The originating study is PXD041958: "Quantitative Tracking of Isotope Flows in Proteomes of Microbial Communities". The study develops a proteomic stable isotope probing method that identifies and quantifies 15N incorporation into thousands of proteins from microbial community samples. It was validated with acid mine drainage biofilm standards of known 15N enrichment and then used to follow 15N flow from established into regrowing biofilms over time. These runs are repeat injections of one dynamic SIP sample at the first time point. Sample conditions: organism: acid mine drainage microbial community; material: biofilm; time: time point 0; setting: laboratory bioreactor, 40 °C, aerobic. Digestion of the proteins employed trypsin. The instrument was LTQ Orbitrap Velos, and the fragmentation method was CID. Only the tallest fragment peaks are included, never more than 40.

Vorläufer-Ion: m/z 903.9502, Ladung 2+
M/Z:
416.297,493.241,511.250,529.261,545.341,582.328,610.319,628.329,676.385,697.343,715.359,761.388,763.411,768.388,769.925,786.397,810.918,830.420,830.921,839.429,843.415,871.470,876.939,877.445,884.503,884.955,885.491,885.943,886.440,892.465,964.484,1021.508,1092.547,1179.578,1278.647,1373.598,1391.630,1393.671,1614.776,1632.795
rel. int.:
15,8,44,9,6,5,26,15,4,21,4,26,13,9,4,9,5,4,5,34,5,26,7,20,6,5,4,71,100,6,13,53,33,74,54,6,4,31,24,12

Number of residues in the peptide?
Its length is 17 residues.

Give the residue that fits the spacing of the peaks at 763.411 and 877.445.
gap=114.034; residue=asparagine (N); residue mass=114.043

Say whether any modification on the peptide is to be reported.
Yes. Modification list: deamidation on N5.

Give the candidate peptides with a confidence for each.
1) EGVKN[Deamidated]VSAGSNSMELKR: 99%

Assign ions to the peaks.
1179.58 y11, 1278.65 y12, 1021.51 y9, 511.25 y9^2, 839.43 y16^2, 1092.55 y10, 1393.67 y13, 610.32 b6-H2O, 761.39 y14^2, 1614.78 b16-H2O, 697.34 y13^2, 877.45 y7, 416.30 y3, 628.33 b6, 763.41 y6, 964.48 y8, 1632.80 b16, 786.40 b8, 768.39 b8-H2O, 529.26 b5, 545.34 y4, 1373.60 b14-H2O, 810.92 y15^2, 830.92 y16-NH3^2, 843.42 b9, 830.42 y16-H2O^2, 715.36 b7, 676.39 y5

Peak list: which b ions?
b5, b6, b7, b8, b9 and b16.

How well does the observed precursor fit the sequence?
m/z calculated: 903.9544. Resulting error: -4.6 ppm.

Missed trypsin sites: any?
2, on the C-terminal side of K4 and K16.